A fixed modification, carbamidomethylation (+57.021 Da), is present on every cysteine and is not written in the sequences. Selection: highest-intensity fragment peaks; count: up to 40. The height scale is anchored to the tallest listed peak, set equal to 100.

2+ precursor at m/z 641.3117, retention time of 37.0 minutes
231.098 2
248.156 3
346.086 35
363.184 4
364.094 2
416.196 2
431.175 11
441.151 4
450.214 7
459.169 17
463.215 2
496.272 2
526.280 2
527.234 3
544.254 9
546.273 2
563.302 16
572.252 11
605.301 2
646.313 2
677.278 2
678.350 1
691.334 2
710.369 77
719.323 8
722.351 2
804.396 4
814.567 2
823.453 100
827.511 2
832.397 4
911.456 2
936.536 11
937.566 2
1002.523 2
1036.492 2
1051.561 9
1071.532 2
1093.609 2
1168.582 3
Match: N(+0.98)DDILFLSDTK - high
Modifications: deamidation on N1
Molecular formula: C56H88N12O22
Calculated monoisotopic mass: 1280.6136 Da
Share of listed intensity explained: 88%
Bonds covered: 8 of 10
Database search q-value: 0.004
Protein match: Thioredoxin peroxidase (PDIGIT_LOCUS1336, A0A9W4XE21)
Position in protein: 104-114
Neutral mass: 1280.609 Da
Peak annotations: 823.453 -> y_7, 710.369 -> y_6, 346.086 -> b_3, 459.169 -> b_4, 563.302 -> y_5, 431.175 -> a_4, 936.536 -> y_8, 572.252 -> b_5, 1051.561 -> y_9, 544.254 -> a_5, 719.323 -> b_6, 450.214 -> y_4, 441.151 -> b_4-H2O, 363.184 -> y_3, 832.397 -> b_7, 248.156 -> y_2, 546.273 -> y_5-NH3, 526.280 -> y_9^2, 463.215 -> FLSD internal

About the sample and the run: The sample material stems from Periconia digitata. Conditions of this sample: strain: Y3 (CNCM I-4278); material: mycelium. Proteins were cut into peptides with trypsin. Instrument | timsTOF Pro.